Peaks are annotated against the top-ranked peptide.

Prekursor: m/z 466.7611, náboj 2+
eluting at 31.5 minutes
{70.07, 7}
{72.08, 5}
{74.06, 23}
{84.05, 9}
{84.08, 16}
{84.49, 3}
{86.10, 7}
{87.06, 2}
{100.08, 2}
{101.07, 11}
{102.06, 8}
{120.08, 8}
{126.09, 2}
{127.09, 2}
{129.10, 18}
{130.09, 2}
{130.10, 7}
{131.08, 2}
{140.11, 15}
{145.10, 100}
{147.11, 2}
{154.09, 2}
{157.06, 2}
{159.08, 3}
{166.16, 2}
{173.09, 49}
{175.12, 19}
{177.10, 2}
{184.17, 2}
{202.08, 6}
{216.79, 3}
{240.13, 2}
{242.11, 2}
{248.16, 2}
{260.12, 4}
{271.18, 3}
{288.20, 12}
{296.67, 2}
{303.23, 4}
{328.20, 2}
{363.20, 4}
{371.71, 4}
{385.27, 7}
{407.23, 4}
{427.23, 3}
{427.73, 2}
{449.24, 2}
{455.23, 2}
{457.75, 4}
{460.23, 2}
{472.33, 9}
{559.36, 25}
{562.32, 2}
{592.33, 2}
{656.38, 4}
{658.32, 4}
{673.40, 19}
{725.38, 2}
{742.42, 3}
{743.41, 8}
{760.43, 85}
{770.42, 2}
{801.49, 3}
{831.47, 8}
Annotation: 74.06 (a1), 86.10 (imm L/I), 87.06 (imm N), 131.08 (AS-CO internal), 145.10 (a2), 159.08 (AS internal), 173.09 (b2), 175.12 (y1), 202.08 (SN internal), 242.11 (b3-H2O), 260.12 (b3), 271.18 (y2-NH3), 288.20 (y2), 328.20 (y5-H2O 2+), 371.71 (y6-H2O 2+), 407.23 (y7-H2O 2+), 457.75 (parent-H2O 2+), 472.33 (y3), 559.36 (y4), 673.40 (y5), 742.42 (y6-H2O), 743.41 (y6-NH3), 760.43 (y6), 831.47 (y7)
Proposed peptides: {"TASNSK[+56.0262]LR": 0.90}
Modified residues: propionylation on K6 | Molecular formula: C38H69N13O14 | Precursor error: -1.1 ppm | Cleavages seen: 7 of 7 | Organism: Homo sapiens | Measured neutral mass: 931.508 Da | Residues the ladder does not order: none

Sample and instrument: The sample material stems from Homo sapiens. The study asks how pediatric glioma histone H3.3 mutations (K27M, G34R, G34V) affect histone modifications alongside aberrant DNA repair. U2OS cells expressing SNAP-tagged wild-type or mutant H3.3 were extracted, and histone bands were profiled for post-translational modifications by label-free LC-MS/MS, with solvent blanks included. Conditions of this sample: strain: U2OS; material: cells (histone gel bands from total extract). The sample was digested using trypsin. Measured on Q Exactive HF (HCD).